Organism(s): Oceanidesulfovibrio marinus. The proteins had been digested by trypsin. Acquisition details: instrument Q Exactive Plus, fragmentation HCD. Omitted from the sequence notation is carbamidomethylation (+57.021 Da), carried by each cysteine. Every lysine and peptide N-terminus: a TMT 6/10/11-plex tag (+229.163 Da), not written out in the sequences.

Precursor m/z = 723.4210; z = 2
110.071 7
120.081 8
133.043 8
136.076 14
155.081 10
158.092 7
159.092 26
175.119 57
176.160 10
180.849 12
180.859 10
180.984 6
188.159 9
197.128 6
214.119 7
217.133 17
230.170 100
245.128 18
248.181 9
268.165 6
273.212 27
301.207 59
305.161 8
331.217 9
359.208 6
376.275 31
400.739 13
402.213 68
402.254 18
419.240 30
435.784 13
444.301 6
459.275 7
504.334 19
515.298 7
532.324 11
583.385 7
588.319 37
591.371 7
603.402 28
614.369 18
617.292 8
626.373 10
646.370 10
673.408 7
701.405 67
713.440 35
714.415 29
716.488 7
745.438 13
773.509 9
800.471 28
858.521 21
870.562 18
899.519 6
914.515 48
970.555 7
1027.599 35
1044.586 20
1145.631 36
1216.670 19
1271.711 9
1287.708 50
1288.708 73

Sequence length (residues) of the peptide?
Length: 11 residues.

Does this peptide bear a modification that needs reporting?
No, none to report.

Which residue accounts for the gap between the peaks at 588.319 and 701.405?
The spacing comes out at 113.086. That corresponds to leucine or isoleucine (L/I), residue mass 113.084.

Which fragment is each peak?
ion	m/z
y1 +R	175.119
y3 +PF	419.240
y4 +L	532.324
y5 +N	646.370
y6 +V	745.438
y7 +I	858.521
y9 +GE	1044.586
y10 +T	1145.631
b1 +A	301.207
b2 +T	402.254
b3 +G	459.275
b4 +E	588.319
b5 +I	701.405
b6 +V	800.471
b7 +N	914.515
b8 +L	1027.599
b10 +PF	1271.711
y1-NH3	158.092
y2-NH3	305.161
y3-NH3	402.213
y4-NH3	515.298
a1	273.212
a5	673.408
precursor-H2O 2+	714.415
int. VN	214.119
int. PF-CO	217.133
int. PF	245.128
immonium F	120.081
tag ion	230.170

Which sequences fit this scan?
{"ATGEIVNLPFR": "confident, 99%"}

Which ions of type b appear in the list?
b1, b2, b3, b4, b5, b6, b7, b8 and b10.

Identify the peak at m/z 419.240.
That peak, m/z 419.240, is y3: the last 3 residues (PFR), charge 1+.

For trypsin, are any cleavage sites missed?
It has none.

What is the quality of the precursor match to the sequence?
Using the theoretical m/z of 723.4193, one obtains an error of +2.3 ppm.